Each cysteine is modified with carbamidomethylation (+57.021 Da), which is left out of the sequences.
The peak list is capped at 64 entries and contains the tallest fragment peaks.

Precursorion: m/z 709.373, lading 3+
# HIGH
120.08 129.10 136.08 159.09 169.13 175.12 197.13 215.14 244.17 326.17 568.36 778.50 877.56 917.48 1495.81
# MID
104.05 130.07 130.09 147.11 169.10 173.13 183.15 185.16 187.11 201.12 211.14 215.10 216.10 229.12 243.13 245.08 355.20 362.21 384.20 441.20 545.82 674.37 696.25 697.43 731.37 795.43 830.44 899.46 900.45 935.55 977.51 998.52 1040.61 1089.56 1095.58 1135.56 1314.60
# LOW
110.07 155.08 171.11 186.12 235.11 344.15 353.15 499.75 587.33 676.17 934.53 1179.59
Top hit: ELVDPLDITNVGWSTLEPK
P(correct): 0.90
Molecular formula: C96H152N22O32
Calculated monoisotopic mass: 2125.0943 Da
Explained intensity: 39%
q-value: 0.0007
Precursor neutral mass: 2125.097 Da
Peak labels:
| m/z | ion |
|---|---|
| 917.48 | y_8 |
| 244.17 | y_2 |
| 159.09 | W immonium |
| 215.14 | a_2 |
| 326.17 | DPL internal |
| 129.10 | y_1-18 |
| 147.11 | y_1 |
| 243.13 | b_2 |
| 674.37 | y_6 |
| 899.46 | y_8-18 |
| 441.20 | DPLD internal |
| 130.09 | y_1-17 |
| 900.45 | y_8-17 |
| 355.20 | y_3-18 |
| 187.11 | y_3^2 |
| 587.33 | y_5 |

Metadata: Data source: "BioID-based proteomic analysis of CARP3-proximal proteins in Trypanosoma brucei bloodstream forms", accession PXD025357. The sample under study is from Trypanosoma brucei. Recorded for this sample: material: cells; time: bloodstream form. Proteolysis: trypsin. Spectra were acquired on Q Exactive. Processing: isotope clusters collapsed and converted to charge 1; other peaks left as measured.